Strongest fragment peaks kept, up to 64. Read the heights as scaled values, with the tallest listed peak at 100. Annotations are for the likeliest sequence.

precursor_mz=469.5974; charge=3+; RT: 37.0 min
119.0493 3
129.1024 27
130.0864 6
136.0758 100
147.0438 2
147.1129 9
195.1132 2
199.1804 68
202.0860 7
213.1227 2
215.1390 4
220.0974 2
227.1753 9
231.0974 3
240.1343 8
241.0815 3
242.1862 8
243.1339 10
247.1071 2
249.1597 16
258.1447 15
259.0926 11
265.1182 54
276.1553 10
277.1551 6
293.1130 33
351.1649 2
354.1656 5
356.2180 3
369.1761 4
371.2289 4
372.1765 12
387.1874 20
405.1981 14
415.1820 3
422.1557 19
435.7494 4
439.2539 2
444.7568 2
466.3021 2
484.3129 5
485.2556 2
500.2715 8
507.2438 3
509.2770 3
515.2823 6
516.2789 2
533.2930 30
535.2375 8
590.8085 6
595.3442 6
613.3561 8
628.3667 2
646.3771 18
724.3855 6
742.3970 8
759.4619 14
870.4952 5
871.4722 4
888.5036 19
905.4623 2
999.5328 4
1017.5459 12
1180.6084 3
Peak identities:
147.1129 y1
276.1553 y2
405.1981 y3
533.2930 y4
646.3771 y5
759.4619 y6
888.5036 y7
444.7568 y7²⁺
1017.5459 y8
509.2770 y8²⁺
1180.6084 y9
590.8085 y9²⁺
227.1753 b2
129.1024 y1-H2O
130.0864 y1-NH3
258.1447 y2-H2O
387.1874 y3-H2O
515.2823 y4-H2O
628.3667 y5-H2O
371.2289 y6-H2O²⁺
870.4952 y7-H2O
871.4722 y7-NH3
435.7494 y7-H2O²⁺
999.5328 y8-H2O
500.2715 y8-H2O²⁺
199.1804 a2
215.1390 EL-CO internal
231.0974 EE-CO internal
241.0815 EE-H2O internal
242.1862 IK internal
243.1339 EL internal
249.1597 IY-CO internal
259.0926 EE internal
265.1182 YE-CO internal
277.1551 IY internal
293.1130 YE internal
354.1656 EEL-H2O internal
356.2180 ELI internal
372.1765 EEL internal
422.1557 YEE internal
484.3129 ELIK internal
535.2375 IYEE internal
136.0758 imm. Y
ID: LIYEELIKEEK
Posterior probability: 0.99
Could also be: n/a
Mods: none | Calculated monoisotopic mass: 1405.7704 Da | Mass error: -0.1 ppm | Share of listed intensity explained: 89% | Neutral mass: 1405.770 Da | Stretches of unproven order: none

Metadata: Sample conditions: run type: standard. The spectra were recorded with HCD fragmentation. These are synthetic peptides, not a digest.